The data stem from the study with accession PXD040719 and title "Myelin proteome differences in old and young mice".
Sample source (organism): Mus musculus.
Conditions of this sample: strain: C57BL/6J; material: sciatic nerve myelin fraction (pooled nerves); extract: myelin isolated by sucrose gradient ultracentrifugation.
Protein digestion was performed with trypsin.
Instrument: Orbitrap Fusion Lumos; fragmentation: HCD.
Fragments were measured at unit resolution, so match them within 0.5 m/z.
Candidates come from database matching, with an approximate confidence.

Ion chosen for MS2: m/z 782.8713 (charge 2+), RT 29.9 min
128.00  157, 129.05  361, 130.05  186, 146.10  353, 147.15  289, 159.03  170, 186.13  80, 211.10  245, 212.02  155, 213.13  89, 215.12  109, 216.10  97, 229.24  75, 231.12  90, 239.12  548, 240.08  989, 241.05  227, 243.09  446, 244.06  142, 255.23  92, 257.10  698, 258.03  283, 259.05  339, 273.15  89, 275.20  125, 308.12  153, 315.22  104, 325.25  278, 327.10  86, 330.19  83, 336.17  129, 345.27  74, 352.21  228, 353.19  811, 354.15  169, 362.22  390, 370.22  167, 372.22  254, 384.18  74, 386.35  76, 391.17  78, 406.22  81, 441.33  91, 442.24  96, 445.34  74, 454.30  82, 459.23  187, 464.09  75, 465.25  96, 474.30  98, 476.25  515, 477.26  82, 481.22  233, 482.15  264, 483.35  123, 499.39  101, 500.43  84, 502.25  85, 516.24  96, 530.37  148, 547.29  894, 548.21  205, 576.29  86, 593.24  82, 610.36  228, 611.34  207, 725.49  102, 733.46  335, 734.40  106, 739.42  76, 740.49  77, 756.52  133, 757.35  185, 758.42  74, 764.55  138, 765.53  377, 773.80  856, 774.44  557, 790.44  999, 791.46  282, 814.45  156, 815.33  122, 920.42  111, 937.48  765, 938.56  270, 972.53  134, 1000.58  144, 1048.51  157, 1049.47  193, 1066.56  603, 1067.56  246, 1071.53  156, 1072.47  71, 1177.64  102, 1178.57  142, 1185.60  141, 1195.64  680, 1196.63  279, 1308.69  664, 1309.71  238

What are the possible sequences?
QQLEEFGWANSQK (very strong)

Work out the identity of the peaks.
y1-H2O 129.05
y1 147.15
imm W 159.03
a2 229.24
b2-H2O 239.12
b2-NH3 240.08
b2 257.10
y2 275.20
y3-NH3 345.27
b3-H2O 352.21
b3-NH3 353.19
b3-NH3 M+1 354.15
y3 362.22
b3 370.22
y4-NH3 459.23
y4 476.25
y4 M+1 477.26
b4-H2O 481.22
b4 499.39
y5 547.29
y5 M+1 548.21
b5-H2O 610.36
y6 733.46
y6 M+1 734.40
b6-H2O 757.35
precursor-H2O(2+) 773.80
y7 790.44
y7 M+1 791.46
b7-H2O 814.45
y8-NH3 920.42
y8 937.48
y8 M+1 938.56
b8-H2O 1000.58
y9-H2O 1048.51
y9-NH3 1049.47
y9 1066.56
y9 M+1 1067.56
b9-H2O 1071.53
y10-NH3 1178.57
b10-H2O 1185.60
y10 1195.64
y10 M+1 1196.63
y11 1308.69
y11 M+1 1309.71

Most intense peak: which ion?
m/z 790.44 represents y7, namely the last 7 residues (GWANSQK), charge 1+.